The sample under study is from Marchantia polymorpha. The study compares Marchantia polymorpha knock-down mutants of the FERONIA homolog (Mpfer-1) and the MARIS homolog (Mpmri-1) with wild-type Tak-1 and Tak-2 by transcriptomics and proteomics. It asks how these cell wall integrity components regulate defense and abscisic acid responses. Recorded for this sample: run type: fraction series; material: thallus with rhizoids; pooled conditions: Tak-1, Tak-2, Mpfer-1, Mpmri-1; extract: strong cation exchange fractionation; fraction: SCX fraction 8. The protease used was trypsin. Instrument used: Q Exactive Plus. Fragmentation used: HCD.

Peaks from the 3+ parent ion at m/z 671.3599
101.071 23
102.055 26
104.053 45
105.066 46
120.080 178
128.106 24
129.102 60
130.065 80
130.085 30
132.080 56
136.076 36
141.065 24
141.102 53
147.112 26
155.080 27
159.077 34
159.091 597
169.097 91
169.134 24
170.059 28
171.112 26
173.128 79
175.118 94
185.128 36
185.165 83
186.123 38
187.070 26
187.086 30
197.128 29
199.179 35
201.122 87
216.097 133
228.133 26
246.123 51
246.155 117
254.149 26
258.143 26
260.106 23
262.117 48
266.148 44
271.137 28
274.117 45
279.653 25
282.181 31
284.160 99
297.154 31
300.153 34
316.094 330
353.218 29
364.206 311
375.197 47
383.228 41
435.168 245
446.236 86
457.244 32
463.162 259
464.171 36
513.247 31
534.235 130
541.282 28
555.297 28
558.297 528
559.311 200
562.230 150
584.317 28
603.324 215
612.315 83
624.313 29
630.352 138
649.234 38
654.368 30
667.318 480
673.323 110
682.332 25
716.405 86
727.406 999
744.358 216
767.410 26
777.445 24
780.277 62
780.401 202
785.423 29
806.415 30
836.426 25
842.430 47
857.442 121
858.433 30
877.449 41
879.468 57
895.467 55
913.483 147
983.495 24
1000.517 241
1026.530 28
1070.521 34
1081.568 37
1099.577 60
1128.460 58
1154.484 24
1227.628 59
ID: VTTVGPVMGAVSWPALAEAR
Match confidence: 99%
Chemical formula: C90H146N24O26S
Calculated mass: 2011.0561 Da
Mass error: +0.9 ppm
Explained intensity: 46%
Source protein: HTH La-type RNA-binding domain-containing protein (AXG93_3932s1120, A0A176VHF9)
Protein's organism: Marchantia polymorpha
Measured neutral mass: 2011.058 Da
Order taken from the database: V1-T2, T3-V4, G5-M8
Peaks accounted for: 102.055 = imm E, 104.053 = imm M, 141.102 = internal PA-CO, 155.080 = internal GP, 159.091 = imm W, 169.097 = internal PA, 169.134 = internal PV-CO, 171.112 = internal AV, 173.128 = a2, 175.118 = y1, 185.128 = internal AL, 197.128 = internal PV, 201.122 = b2, 228.133 = internal GAV, 246.123 = internal SW-CO, 246.155 = y2, 254.149 = internal VGP, 258.143 = internal TVG, 260.106 = internal MGA, 274.117 = internal SW, 282.181 = internal PAL, 284.160 = b3-H2O, 353.218 = internal VGPV, 364.206 = y7 2+, 375.197 = y3, 383.228 = b4-H2O, 446.236 = y4, 457.244 = y8 2+, 555.297 = internal PVMGAV, 559.311 = y5, 630.352 = y6, 727.406 = y7, 767.410 = b8-H2O, 785.423 = b8, 806.415 = y16 2+, 842.430 = b9, 895.467 = b10-H2O, 913.483 = b10, 983.495 = y9-NH3, 1000.517 = y9, 1081.568 = b12-H2O, 1099.577 = b12, 1227.628 = y12